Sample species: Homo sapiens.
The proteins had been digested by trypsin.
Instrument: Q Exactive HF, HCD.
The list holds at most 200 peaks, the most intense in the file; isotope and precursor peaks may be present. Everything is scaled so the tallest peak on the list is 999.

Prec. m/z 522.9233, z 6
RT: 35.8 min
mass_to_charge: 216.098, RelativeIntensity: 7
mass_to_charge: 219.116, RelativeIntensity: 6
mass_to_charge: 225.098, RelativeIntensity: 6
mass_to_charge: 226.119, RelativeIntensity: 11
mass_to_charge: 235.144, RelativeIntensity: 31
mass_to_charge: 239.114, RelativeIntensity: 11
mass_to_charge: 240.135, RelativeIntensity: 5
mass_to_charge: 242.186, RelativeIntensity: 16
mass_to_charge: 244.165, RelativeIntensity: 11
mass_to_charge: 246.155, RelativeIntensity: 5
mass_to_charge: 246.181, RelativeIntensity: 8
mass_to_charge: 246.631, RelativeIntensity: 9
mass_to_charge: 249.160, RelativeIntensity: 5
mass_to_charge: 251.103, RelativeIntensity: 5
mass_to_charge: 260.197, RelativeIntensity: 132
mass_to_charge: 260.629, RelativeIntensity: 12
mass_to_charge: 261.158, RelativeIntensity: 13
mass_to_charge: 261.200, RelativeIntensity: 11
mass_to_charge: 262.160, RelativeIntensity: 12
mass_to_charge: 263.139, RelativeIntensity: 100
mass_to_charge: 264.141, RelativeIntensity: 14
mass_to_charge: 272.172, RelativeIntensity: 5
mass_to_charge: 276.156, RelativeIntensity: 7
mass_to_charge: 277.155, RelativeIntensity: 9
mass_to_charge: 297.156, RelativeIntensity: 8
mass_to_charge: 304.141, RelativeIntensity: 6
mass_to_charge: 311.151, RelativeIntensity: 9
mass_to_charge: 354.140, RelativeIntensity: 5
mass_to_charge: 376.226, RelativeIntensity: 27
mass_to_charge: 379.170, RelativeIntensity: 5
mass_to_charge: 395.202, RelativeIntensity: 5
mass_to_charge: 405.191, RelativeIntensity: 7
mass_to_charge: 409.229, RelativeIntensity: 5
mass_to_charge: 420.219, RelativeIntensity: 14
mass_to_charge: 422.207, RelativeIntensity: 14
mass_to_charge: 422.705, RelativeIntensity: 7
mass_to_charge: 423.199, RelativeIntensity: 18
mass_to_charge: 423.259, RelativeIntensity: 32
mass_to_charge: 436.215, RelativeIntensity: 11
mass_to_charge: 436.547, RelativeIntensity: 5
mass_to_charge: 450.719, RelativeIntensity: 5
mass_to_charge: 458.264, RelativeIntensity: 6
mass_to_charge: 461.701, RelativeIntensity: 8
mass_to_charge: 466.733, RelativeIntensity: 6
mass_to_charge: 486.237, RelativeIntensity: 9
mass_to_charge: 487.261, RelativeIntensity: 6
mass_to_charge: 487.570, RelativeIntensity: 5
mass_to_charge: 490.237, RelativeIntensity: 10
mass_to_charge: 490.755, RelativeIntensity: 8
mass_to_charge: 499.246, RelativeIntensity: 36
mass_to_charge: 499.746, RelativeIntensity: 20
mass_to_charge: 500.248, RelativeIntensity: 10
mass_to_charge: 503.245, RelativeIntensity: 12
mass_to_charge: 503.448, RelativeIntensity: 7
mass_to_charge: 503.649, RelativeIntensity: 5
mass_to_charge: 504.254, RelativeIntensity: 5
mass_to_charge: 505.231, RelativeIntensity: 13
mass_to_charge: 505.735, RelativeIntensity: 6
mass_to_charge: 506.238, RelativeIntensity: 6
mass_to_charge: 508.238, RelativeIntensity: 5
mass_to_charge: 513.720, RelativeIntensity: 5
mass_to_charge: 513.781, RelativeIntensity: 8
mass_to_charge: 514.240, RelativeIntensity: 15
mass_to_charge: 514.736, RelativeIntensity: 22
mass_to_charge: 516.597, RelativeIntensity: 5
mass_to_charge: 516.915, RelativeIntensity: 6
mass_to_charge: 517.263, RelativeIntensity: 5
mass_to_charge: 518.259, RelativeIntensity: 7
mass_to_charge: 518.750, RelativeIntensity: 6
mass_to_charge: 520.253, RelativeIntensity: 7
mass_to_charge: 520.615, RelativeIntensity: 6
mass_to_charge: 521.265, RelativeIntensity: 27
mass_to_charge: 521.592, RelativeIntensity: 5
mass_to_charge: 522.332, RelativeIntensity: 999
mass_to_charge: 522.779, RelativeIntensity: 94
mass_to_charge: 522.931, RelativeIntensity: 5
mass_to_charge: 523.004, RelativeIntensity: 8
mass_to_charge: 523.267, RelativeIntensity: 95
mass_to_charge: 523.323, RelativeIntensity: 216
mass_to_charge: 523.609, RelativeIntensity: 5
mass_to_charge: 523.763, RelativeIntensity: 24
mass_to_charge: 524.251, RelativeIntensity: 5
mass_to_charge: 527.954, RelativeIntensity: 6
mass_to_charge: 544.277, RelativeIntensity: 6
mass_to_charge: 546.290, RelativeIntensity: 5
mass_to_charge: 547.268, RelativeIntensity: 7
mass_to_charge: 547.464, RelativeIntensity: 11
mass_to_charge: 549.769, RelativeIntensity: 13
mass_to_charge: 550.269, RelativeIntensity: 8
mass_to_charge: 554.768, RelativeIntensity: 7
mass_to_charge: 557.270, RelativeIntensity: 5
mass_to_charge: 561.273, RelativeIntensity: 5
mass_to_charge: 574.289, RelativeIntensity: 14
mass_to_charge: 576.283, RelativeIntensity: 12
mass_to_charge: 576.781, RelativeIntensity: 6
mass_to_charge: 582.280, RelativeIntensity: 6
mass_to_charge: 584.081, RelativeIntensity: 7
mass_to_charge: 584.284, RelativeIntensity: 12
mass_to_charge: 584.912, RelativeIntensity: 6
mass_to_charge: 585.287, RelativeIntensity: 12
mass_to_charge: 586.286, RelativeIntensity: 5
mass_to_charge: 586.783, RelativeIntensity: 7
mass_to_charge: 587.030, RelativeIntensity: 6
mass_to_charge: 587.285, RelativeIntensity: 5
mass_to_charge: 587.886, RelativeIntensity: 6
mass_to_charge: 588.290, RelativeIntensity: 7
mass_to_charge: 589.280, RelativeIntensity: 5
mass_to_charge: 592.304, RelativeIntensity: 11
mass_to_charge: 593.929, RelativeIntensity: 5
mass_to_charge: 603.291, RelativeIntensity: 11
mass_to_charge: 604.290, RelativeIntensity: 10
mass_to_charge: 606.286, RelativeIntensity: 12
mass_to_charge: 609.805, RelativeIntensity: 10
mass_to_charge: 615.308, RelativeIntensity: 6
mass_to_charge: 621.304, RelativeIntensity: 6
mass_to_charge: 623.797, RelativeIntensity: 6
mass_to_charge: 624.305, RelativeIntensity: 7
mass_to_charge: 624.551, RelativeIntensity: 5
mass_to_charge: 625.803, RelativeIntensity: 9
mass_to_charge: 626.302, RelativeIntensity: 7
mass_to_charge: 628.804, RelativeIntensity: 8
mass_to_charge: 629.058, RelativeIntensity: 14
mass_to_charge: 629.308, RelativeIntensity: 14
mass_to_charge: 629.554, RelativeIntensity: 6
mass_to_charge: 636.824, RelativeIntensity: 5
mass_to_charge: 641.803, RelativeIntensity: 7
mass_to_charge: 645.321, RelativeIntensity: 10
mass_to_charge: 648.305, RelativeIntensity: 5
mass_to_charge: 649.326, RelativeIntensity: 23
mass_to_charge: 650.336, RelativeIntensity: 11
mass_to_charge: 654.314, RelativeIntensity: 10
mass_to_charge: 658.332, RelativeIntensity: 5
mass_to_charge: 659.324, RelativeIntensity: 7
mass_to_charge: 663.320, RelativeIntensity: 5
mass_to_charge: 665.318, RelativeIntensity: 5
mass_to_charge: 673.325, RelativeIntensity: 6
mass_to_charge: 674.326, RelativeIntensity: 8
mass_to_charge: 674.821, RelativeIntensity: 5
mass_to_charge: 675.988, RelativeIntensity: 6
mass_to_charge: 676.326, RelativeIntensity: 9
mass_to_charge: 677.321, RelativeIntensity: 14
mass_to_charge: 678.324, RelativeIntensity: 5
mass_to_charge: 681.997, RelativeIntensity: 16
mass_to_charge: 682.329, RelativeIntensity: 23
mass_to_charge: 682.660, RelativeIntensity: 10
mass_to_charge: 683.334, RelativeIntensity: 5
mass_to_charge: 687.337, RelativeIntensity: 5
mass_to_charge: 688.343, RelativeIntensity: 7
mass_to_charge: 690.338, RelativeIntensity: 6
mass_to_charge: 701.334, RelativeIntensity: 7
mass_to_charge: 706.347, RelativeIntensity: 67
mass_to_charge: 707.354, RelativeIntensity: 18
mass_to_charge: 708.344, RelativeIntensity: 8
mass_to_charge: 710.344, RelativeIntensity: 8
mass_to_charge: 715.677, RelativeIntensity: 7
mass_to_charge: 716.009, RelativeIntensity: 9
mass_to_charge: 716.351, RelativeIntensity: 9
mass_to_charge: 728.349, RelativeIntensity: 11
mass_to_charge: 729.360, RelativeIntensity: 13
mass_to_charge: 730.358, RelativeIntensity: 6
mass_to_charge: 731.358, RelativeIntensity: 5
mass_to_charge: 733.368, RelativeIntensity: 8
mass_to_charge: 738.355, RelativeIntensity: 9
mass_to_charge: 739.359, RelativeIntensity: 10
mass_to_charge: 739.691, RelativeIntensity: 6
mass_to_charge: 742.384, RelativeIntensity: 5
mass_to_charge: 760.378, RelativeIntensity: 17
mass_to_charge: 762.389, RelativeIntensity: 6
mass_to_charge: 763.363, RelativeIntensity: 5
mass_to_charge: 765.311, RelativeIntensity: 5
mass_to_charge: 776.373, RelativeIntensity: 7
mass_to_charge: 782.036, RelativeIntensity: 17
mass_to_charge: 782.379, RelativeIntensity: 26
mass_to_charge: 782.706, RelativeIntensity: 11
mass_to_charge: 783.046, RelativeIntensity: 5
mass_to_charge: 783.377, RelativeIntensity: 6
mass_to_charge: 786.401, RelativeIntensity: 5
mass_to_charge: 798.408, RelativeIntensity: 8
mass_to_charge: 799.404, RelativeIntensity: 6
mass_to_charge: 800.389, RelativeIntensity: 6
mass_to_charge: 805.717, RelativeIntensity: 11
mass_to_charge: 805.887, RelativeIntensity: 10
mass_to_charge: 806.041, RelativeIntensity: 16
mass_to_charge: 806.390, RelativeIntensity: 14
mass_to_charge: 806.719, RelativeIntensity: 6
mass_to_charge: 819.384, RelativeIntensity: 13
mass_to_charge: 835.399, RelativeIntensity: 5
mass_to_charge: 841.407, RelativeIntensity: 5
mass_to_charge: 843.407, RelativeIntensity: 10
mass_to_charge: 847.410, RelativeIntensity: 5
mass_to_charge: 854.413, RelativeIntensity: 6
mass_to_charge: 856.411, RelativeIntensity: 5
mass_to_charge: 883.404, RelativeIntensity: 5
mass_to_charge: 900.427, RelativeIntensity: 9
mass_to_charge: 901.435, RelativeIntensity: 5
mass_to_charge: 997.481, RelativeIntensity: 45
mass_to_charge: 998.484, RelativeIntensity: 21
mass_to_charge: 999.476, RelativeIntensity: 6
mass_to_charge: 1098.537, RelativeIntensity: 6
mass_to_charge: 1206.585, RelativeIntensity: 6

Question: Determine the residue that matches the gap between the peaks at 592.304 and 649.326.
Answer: gap=57.022; residue=glycine (G); residue mass=57.021

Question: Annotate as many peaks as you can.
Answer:
PAG internal 226.119
y2 246.155
b5²⁺ 260.629
PAGA internal 297.156
b6²⁺ 311.151
b8²⁺ 395.202
y4 420.219
y9²⁺ 422.207
y9²⁺+i 422.705
TPSH internal 423.199
y14³⁺ 436.215
y14³⁺+i 436.547
y10²⁺ 450.719
y16³⁺ 487.570
y11-H2O²⁺ 490.237
y11²⁺ 499.246
y11²⁺+i 499.746
y11²⁺+2i 500.248
b5 520.253
y5 521.265
y12²⁺ 549.769
y12²⁺+i 550.269
y6-H2O 574.289
y13-H2O²⁺ 576.283
y13-H2O²⁺+i 576.781
y13²⁺ 585.287
y6 592.304
b6-H2O 603.291
b6 621.304
y7 649.326
y15-H2O²⁺ 673.325
y22³⁺ 681.997
y15²⁺ 682.329
y8-H2O 688.343
y8 706.347
y8+i 707.354
y23³⁺ 715.677
y23³⁺+i 716.009
y23³⁺+2i 716.351
y24³⁺ 739.359
y24³⁺+i 739.691
y26³⁺ 782.036
y27³⁺ 805.717
y9 843.407
y10-NH3 883.404
y10 900.427
y10+i 901.435
y11 997.481
y11+i 998.484
y12 1098.537

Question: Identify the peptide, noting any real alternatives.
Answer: PTPSHTPAGAATPGRGDTPGHATPGHGGATSSAR 99%

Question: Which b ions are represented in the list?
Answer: b5, b6 and b8.

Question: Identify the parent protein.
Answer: Splicing factor 3B subunit 1 (SF3B1, O75533), residues 256 to 289.